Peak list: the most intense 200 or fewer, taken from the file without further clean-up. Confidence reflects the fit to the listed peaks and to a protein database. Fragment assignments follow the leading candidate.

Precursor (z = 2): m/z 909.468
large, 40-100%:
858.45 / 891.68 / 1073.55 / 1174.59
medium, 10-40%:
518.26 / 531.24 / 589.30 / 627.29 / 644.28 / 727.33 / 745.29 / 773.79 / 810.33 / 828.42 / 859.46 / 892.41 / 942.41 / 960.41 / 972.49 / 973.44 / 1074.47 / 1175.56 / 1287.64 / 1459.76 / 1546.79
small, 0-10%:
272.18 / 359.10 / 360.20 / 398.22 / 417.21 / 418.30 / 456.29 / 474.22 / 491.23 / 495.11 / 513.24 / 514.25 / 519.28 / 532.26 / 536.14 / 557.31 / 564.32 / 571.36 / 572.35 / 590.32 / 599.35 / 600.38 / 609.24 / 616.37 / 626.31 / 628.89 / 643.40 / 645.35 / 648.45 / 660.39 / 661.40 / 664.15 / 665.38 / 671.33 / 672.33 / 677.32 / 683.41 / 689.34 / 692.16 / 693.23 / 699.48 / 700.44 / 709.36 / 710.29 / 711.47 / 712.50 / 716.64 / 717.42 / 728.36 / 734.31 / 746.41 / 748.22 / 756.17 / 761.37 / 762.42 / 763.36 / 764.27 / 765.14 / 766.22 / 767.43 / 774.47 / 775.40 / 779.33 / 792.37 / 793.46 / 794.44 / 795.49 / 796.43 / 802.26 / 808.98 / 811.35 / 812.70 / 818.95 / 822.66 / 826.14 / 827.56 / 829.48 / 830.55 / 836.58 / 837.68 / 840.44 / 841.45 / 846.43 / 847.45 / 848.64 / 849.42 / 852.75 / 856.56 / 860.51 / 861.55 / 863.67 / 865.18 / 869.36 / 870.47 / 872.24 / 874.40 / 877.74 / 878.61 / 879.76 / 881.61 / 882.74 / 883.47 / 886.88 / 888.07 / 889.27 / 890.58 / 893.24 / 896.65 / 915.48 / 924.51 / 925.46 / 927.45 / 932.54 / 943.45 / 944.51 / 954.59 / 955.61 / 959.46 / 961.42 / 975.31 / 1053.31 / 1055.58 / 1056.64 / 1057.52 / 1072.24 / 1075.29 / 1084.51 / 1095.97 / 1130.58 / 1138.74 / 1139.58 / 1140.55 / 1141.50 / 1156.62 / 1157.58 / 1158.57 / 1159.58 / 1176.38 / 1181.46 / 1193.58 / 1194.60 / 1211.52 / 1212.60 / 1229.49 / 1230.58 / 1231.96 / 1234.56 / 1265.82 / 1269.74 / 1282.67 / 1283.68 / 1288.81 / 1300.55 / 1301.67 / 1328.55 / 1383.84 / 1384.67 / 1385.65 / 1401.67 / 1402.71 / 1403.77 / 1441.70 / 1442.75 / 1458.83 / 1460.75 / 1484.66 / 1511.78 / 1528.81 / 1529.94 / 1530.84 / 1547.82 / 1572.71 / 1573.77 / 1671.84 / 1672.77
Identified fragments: y9 at 858.45, y11 at 1073.55, y12 at 1174.59, y10 at 972.49, y9 13C at 859.46, b9-18 at 942.41, y6 at 589.30, y16 at 1546.79, b9 at 960.41, b8-18 at 828.42, y12 13C at 1175.56, b6 at 644.28, b7 at 745.29, b5 at 531.24, y11 13C at 1074.47, y5 at 518.26, y10 13C at 973.44, b7-18 at 727.33, y16(2+) at 773.79, y13 at 1287.64, b6-17 at 627.29, y15 at 1459.76, y16 13C at 1547.82, b13 at 1300.55, y7 at 660.39, b9 13C at 961.42, b6-18 at 626.31, y4 at 417.21, b12-18 at 1211.52, y9-18 at 840.44, y14 at 1402.71, y13 13C at 1288.81, b12 at 1229.49, b11 at 1158.57, b17 at 1671.84, b5-18 at 513.24, b14 at 1401.67, y6 13C at 590.32, b17 13C at 1672.77, b13-17 at 1283.68, y15 13C at 1460.75, b8-18 13C at 829.48, b7 13C at 746.41, b8 at 846.43, b3 at 359.10, b13-18 at 1282.67, y16-18 13C at 1529.94, y12-18 at 1156.62, y5 13C at 519.28, b11-18 at 1140.55, y7 13C at 661.40, b13 13C at 1301.67, b6 13C at 645.35, b2 at 272.18, y16-18 at 1528.81, y8 at 761.37, b5 13C at 532.26, b16 at 1572.71, y14 13C at 1403.77, b12 13C at 1230.58, b5-18 13C at 514.25, b11 13C at 1159.58, y4 13C at 418.30, b16 13C at 1573.77, b8 13C at 847.45
Best match: [Carbamidomethyl]-TLSGDLTTNPTAATGNVK [0.55]
Neutral mass: 1816.921 Da

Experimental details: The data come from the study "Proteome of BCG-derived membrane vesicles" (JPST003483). Taxon: Mycobacterium tuberculosis variant bovis BCG. Cleaved with trypsin. What were the spectra measured on? LTQ Orbitrap Velos Pro. Fragments were measured at unit resolution, so match them within 0.5 m/z.